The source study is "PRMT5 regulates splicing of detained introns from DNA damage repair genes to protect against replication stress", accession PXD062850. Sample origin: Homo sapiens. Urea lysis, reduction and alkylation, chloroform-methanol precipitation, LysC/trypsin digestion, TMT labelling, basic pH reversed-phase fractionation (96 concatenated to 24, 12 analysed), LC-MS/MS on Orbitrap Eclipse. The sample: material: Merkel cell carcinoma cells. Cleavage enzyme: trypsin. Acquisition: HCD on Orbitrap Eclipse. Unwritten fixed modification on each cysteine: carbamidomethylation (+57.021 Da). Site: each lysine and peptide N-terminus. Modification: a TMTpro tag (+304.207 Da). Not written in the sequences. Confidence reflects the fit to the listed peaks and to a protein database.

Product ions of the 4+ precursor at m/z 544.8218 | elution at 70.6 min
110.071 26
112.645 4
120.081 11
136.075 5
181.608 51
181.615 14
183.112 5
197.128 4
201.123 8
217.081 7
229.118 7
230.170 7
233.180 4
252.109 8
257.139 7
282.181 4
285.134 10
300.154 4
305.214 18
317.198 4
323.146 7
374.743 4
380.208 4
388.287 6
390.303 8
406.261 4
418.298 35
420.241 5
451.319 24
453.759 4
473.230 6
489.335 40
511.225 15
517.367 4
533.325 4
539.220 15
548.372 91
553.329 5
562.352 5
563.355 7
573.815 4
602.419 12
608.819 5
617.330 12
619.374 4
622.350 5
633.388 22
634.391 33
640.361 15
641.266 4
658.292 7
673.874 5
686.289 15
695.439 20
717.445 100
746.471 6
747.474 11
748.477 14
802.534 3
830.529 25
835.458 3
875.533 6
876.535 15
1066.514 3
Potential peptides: {"IALDLISEANHFPK": "very strong, 99%"}
Theoretical neutral mass: 2175.2549 Da | Precursor mass error: +1.5 ppm | Species: Homo sapiens | Measured neutral mass: 2175.258 Da | Residues whose order the peaks leave open: E8-H11
Assignments:
| m/z | ion |
|---|---|
| 451.319 | y1+ |
| 548.372 | y2+ |
| 695.439 | y3+ |
| 573.815 | y7++ |
| 617.330 | y8++ |
| 673.874 | y9++ |
| 418.298 | b1+ |
| 489.335 | b2+ |
| 602.419 | b3+ |
| 717.445 | b4+ |
| 830.529 | b5+ |
| 608.819 | y8-NH3++ |
| 835.458 | y12-H2O++ |
| 390.303 | a1+ |
| 802.534 | a5+ |
| 183.112 | internal IS-H2O |
| 201.123 | internal IS |
| 217.081 | internal SE |
| 229.118 | internal LD |
| 252.109 | internal NH |
| 257.139 | internal HF-CO |
| 285.134 | internal HF |
| 300.154 | internal ALD |
| 323.146 | internal ANH |
| 110.071 | Imm-H |
| 120.081 | Imm-F |
| 305.214 | intact tag |